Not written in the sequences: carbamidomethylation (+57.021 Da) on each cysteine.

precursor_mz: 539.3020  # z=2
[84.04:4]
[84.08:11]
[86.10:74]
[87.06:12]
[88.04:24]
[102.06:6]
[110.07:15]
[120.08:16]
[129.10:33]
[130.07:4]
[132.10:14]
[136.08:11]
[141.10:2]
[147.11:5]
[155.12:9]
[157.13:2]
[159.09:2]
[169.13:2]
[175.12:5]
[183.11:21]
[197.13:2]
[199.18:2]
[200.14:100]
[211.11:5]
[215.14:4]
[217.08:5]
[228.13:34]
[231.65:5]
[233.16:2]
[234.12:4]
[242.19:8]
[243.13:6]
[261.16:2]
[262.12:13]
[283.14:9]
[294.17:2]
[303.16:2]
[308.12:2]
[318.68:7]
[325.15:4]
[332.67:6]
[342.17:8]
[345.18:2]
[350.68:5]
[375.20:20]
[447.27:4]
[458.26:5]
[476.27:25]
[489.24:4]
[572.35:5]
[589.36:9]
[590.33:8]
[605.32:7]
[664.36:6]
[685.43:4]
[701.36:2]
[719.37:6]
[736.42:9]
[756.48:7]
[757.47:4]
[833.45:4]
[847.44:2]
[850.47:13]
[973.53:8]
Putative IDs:
- NLNFIKSEL [very high]
Formula: C49H80N12O15
Precursor mass error: +2.6 ppm
Matched intensity: 63%
Bonds covered: 5 of 8
Source protein: Peptidase S1 domain-containing protein (100114610, A0A7M7IQW6)
Location: 254-262
Organism: Nasonia vitripennis
Identified fragments: 132.10 -> y1 | 476.27 -> y4 | 589.36 -> y5 | 736.42 -> y6 | 850.47 -> y7 | 228.13 -> b2 | 342.17 -> b3 | 489.24 -> b4 | 243.13 -> y2-H2O | 458.26 -> y4-H2O | 211.11 -> b2-NH3 | 325.15 -> b3-NH3 | 87.06 -> a1 | 200.14 -> a2 | 217.08 -> internal SE | 233.16 -> internal FI-CO | 234.12 -> internal NF-CO | 242.19 -> internal IK | 261.16 -> internal FI | 262.12 -> internal NF | 345.18 -> internal KSE | 375.20 -> internal LNF | 84.04 -> immonium E-H2O | 84.08 -> immonium K-NH3 | 86.10 -> immonium L/I | 102.06 -> immonium E | 120.08 -> immonium F

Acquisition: Taxonomy: Nasonia vitripennis. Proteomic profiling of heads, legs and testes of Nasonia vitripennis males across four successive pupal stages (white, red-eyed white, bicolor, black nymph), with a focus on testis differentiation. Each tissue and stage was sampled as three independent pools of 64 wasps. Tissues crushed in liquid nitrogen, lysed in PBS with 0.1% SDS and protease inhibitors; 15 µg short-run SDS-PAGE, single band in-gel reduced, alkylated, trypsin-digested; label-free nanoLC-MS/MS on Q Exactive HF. Enzyme used for proteolysis: trypsin. Run on Q Exactive HF.